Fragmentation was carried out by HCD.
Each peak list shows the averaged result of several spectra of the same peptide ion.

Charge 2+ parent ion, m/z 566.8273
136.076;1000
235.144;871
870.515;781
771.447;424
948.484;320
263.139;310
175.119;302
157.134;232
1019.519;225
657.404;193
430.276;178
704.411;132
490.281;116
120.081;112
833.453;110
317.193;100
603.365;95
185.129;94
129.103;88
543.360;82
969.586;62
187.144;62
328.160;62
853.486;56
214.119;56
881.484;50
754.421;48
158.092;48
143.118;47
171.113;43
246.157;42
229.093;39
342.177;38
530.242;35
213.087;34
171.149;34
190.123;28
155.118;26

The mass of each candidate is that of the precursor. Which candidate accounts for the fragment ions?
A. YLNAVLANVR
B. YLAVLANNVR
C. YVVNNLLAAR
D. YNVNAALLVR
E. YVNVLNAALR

C; YVVNNLLAAR.

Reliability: 99%
Peak identities: 136.076 immonium Y | 157.134 int(LA-CO) | 158.092 y1-NH3 | 175.119 y1 | 185.129 int(LA) | 214.119 int(VN) | 229.093 int(NN) | 235.144 a2 | 246.157 y2 | 263.139 b2 | 317.193 y3 | 328.160 int(VNN) | 342.177 int(NNL) | 430.276 y4 | 543.360 y5 | 657.404 y6 | 754.421 y7-NH3 | 771.447 y7 | 853.486 y8-NH3 | 870.515 y8 | 969.586 y9